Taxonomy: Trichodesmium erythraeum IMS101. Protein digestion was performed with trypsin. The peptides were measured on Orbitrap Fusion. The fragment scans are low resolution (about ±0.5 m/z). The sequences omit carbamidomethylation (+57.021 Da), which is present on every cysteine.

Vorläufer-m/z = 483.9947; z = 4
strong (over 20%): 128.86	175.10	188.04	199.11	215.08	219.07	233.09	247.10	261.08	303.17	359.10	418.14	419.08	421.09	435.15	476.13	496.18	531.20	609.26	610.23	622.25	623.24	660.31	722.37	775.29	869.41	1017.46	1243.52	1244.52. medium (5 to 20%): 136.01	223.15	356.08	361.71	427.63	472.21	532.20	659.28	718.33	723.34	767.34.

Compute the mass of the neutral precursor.
Taking the proton mass 1.00728 off the m/z and then multiplying by 4 gives 1931.950 Da.

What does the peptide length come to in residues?
Its length is 16 residues.

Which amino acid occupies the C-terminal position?
Lysine, written K.

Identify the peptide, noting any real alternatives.
MEITSKPEELDEIDRK, very high, 99%

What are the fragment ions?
{"233.09": "a2", "775.29": "y6", "261.08": "b2", "418.14": "y3", "660.31": "y5", "531.20": "y4", "622.25": "y10(2+)", "1243.52": "y10", "1017.46": "y8", "303.17": "y2", "356.08": "b3-H2O"}